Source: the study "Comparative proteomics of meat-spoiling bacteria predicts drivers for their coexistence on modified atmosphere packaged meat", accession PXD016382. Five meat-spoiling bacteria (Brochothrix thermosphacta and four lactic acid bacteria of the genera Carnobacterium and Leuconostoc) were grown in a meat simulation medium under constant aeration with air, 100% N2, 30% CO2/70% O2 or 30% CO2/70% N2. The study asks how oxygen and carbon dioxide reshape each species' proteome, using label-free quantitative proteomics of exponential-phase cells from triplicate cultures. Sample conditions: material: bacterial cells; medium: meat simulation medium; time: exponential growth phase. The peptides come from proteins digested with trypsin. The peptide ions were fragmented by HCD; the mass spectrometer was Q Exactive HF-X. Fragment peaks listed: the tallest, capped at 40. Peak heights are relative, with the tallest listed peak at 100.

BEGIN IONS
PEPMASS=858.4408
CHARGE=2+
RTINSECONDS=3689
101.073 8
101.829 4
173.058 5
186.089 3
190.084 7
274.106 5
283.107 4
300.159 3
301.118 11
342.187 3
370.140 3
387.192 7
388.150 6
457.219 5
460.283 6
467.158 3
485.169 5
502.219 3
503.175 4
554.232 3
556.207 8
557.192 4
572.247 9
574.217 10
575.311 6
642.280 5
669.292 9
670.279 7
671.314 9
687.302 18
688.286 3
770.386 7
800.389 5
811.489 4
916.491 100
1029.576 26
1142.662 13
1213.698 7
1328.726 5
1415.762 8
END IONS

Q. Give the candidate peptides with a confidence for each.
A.
#1 DGQSDALIPMIDDVVK: confident, 99%

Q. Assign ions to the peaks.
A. 101.073 = Imm-Q; 173.058 = b2; 186.089 = GQ internal; 274.106 = SDA internal; 283.107 = b3-H2O; 300.159 = DAL internal; 301.118 = b3; 342.187 = IPM internal; 370.140 = b4-H2O; 387.192 = SDAL internal; 388.150 = b4; 457.219 = PMID internal; 460.283 = y4; 485.169 = b5-H2O; 503.175 = b5; 556.207 = b6-H2O; 557.192 = b6-NH3; 572.247 = PMIDD internal; 574.217 = b6; 575.311 = y5; 669.292 = b7-H2O; 670.279 = b7-NH3; 671.314 = PMIDDV internal; 687.302 = b7; 800.389 = b8; 916.491 = y8; 1029.576 = y9; 1142.662 = y10; 1213.698 = y11; 1328.726 = y12; 1415.762 = y13